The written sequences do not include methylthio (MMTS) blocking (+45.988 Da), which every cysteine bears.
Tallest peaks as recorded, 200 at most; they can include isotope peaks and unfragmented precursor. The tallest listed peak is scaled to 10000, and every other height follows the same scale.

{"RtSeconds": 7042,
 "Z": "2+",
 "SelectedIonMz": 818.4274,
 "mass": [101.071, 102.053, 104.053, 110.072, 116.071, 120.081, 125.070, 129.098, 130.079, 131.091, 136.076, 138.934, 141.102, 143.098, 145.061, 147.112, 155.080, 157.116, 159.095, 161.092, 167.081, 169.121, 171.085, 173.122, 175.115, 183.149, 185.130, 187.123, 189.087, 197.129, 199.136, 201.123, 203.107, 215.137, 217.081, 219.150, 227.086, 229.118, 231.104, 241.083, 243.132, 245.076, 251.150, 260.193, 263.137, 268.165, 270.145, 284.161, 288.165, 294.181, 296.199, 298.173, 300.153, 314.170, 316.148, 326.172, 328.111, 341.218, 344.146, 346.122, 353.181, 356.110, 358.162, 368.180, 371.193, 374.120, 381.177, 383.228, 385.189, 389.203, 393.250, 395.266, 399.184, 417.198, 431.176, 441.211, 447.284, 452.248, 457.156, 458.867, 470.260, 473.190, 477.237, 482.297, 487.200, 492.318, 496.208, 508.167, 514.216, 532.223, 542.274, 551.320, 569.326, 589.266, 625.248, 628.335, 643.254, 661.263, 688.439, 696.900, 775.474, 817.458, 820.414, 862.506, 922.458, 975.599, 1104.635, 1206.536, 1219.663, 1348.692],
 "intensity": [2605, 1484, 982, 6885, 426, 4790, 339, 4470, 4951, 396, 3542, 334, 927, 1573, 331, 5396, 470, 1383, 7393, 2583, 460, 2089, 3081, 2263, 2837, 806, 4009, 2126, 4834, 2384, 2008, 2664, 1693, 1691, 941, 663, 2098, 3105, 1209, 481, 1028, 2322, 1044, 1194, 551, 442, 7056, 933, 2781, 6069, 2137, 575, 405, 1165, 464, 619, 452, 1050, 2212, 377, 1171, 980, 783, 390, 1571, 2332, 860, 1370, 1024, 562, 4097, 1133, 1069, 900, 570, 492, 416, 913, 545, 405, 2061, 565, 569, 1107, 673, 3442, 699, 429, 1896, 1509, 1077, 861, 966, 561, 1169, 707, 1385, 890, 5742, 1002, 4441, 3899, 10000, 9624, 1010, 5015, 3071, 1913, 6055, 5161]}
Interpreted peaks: y1+ +K = 147.112, y2+ +F = 294.181, y3+ +V = 393.250, y4+ +V = 492.318, y6+ +PV = 688.439, y7+ +S = 775.474, y8+ +S = 862.506, y9+ +L = 975.599, y10+ +E = 1104.635, y11+ +D = 1219.663, y12+ +E = 1348.692, b2+ +TS = 189.087, b4+ +VE = 417.198, b5+ +D = 532.223, b6+ +E = 661.263, b3-H2O+ = 270.145, b4-H2O+ = 399.184, b5-H2O+ = 514.216, b6-H2O+ = 643.254, a2+ = 161.092, a4+ = 389.203, internal-SPV = 284.161, internal-PVV = 296.199, internal-SVE = 316.148, internal-VED = 344.146, internal-EDE-H2O = 356.110, internal-DEL = 358.162, internal-SSPV = 371.193, internal-EDE = 374.120, internal-SPVV = 383.228, internal-PVVV = 395.266, internal-SVED = 431.176, internal-VEDE = 473.190, internal-EDEL = 487.200, immonium F = 120.081
Candidates, best first:
* TSVEDELSSPVVVFK (prob. 99%)
Modified residues: none
Monoisotopic mass: 1634.8403 Da
Mass error: -0.0 ppm
Explained intensity: 45%
Backbone bonds with an ion: 12 of 14
Protein match: Pyridoxal-dependent decarboxylase domain-containing protein 1 (PDXDC1, A0A1D5PXN7)
Residues: 380-394
Protein's organism: Gallus gallus
Observed mass: 1634.840 Da

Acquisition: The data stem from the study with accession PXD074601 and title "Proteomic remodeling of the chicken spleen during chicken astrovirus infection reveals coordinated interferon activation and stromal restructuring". The sample under study is from Gallus gallus. Sample conditions: strain: specific-pathogen-free White Leghorn; material: spleen; time: 4 days post-infection. Proteins were proteolysed with trypsin. For these measurements the instrument was Q Exactive.